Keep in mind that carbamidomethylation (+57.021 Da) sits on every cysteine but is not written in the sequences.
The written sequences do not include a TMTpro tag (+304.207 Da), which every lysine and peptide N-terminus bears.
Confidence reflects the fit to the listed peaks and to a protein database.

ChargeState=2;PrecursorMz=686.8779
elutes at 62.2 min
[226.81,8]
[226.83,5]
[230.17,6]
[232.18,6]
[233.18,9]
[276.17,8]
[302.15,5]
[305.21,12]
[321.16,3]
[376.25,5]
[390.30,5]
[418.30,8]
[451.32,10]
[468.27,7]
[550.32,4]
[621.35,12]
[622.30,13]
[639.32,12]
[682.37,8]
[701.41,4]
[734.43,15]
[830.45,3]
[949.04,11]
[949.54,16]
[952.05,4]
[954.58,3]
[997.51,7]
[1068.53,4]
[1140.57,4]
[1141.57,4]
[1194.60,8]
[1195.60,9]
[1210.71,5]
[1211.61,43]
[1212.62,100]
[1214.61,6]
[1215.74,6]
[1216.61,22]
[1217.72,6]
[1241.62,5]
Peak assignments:
ion	m/z
y5	639.32
y9	997.51
b1	376.25
b3	550.32
b4	621.35
b5	734.43
y2-17	321.16
y5-17	622.30
tag ion	305.21
First choice: ASSAIPGFYR
Probability correct: 90%
Modifications: only the fixed ones
Error: -4.3 ppm
Share of listed intensity explained: 19%
Backbone bonds with an ion: 4 of 9
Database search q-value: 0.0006
Observed mass: 1371.741 Da
Order not shown by the fragments: P6-R10

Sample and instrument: Protease used: trypsin. The instrument was Orbitrap Fusion Lumos.